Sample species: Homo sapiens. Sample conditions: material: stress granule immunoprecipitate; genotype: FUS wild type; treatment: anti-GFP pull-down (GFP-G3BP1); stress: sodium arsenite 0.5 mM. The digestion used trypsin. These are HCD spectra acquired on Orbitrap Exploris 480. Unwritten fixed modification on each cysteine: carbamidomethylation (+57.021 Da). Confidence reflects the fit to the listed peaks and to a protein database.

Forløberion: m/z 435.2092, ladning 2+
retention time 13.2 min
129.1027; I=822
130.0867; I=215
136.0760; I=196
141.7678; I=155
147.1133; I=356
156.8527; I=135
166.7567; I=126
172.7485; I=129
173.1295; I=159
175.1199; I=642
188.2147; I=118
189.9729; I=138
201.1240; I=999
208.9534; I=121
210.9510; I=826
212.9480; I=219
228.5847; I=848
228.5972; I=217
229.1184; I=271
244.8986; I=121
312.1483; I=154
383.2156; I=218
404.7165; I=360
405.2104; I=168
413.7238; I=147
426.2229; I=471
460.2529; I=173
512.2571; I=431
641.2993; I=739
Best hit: DLEEAHR [0.90]
Modified residues: none
Molecular formula: C35H56N12O14
Mass error: -0.1 ppm
Cleavages seen: 4 of 6
Organism: Homo sapiens
Neutral mass: 868.404 Da
Order not fixed by the main ion series: D1-L2, A5-H6
Identified fragments:
- 175.1199: y1
- 201.1240: a2
- 229.1184: b2
- 312.1483: y5-H2O²⁺
- 383.2156: y3
- 512.2571: y4
- 641.2993: y5